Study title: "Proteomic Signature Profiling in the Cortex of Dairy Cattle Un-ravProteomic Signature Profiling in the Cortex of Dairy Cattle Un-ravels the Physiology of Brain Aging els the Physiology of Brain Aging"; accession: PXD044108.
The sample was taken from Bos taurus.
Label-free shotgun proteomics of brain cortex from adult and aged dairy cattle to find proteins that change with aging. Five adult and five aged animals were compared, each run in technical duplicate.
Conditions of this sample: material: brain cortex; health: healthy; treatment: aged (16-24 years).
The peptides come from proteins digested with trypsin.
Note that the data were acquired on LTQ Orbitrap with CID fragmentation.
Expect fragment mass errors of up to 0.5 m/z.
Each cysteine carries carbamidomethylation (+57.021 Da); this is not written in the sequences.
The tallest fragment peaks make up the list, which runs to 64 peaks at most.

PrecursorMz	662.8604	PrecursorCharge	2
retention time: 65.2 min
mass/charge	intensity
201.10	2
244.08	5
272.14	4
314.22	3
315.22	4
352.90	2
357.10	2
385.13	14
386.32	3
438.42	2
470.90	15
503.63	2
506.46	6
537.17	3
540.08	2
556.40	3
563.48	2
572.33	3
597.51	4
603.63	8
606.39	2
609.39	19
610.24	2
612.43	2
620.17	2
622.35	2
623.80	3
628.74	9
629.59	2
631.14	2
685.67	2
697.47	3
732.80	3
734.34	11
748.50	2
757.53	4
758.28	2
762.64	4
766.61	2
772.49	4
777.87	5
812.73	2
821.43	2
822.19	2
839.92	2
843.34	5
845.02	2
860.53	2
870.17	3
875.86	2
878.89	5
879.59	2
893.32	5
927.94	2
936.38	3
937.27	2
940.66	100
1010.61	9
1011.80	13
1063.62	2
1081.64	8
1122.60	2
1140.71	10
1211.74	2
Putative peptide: IAEAPASEAVAAPK (99%)
Chemical formula: C58H97N15O20
Precursor error: +2.1 ppm
Matched intensity: 55%
Source protein: Microtubule-associated protein (MAP2, F1MEW3)
Position in protein: 544-557
Protein's organism: Bos taurus
Order not shown by the fragments: P5-A6, S7-E8, A9-A11, P13-K14
Marked peaks: 244.08 [y2+] | 314.22 [b3+] | 315.22 [y3+] | 385.13 [b4+] | 470.90 [y10++] | 506.46 [y11++] | 556.40 [y6+] | 606.39 [y13++] | 772.49 [y8+] | 940.66 [y10+] | 1010.61 [b11+] | 1011.80 [y11+] | 1081.64 [b12+] | 1140.71 [y12+] | 1211.74 [y13+]